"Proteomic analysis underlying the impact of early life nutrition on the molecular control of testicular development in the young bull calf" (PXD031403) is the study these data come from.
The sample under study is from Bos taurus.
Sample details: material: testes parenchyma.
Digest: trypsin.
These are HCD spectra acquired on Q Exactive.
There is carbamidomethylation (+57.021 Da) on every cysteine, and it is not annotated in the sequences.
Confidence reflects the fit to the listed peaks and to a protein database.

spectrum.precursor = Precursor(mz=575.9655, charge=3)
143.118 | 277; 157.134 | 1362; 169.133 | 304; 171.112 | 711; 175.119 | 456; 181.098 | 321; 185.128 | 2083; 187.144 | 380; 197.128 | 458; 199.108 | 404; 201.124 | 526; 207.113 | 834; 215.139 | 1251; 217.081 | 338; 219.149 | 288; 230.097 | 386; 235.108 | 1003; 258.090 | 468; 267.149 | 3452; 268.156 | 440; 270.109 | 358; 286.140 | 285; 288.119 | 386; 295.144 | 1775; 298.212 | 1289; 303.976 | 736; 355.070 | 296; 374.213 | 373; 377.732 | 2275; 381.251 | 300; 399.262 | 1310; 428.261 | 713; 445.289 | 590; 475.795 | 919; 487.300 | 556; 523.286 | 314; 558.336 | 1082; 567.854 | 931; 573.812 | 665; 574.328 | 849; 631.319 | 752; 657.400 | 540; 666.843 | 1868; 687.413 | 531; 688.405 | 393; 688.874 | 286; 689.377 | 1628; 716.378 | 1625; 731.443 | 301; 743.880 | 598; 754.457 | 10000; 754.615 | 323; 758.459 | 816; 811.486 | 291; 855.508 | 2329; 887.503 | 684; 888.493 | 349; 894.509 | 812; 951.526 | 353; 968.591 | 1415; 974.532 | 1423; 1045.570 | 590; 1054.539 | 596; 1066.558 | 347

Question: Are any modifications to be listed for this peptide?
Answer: No modifications to list.

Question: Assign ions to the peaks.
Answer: 175.119: y1, 267.149: a2, 270.109: internal ADT-H2O, 286.140: internal VAD, 288.119: internal ADT, 295.144: b2, 428.261: y4-NH3, 445.289: y4, 523.286: y10^2, 573.812: y11^2, 574.328: y5, 631.319: y12^2, 666.843: y13^2, 687.413: y6, 716.378: y14^2, 758.459: y7, 887.503: y8, 974.532: y9, 1045.570: y10

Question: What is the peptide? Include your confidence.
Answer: FFVADTASEALEAAKR (99%)

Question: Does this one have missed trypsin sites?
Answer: The missed-cleavage count is 1, with no cut after K15.

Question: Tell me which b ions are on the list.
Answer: b2.

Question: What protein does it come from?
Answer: Succinate-CoA ligase subunit beta (LOC283398, A5D9G3), residues 59 to 74.